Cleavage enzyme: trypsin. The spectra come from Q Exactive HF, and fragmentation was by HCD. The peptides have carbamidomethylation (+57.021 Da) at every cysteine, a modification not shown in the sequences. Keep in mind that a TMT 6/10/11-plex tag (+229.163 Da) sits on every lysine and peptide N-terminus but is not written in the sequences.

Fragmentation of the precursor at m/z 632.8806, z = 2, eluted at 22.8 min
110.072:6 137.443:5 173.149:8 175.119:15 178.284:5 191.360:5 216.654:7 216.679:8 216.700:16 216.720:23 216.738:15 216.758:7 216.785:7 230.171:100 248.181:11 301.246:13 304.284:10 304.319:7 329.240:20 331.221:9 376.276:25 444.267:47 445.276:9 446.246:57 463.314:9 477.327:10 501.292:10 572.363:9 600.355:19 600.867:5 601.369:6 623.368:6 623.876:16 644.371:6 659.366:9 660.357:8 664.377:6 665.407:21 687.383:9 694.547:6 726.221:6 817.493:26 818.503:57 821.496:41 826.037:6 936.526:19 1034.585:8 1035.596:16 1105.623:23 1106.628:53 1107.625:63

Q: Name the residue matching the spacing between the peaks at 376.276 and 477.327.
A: The residue matching the gap of 101.051 is threonine (T), residue mass 101.048.

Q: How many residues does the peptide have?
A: Number of residues: 8.

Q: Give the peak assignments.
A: 230.17 tag ion, 444.27 b2, 821.50 y6, 376.28 y1, 665.41 y4, 329.24 b1, 600.36 b4, 936.53 y7, 623.88 prec-H2O^2, 301.25 a1, 477.33 y2, 501.29 b3, 572.36 a4, 687.38 b5

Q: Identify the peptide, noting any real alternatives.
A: VDGVSTTK [near certain, 99%]

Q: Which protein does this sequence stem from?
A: Eukaryotic translation initiation factor 4B (Eif4b, Q5RKG9), residues 530 to 537.

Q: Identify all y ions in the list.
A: y1, y2, y4, y6 and y7.

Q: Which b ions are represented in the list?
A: b1, b2, b3, b4 and b5.

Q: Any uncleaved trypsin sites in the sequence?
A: No site was missed.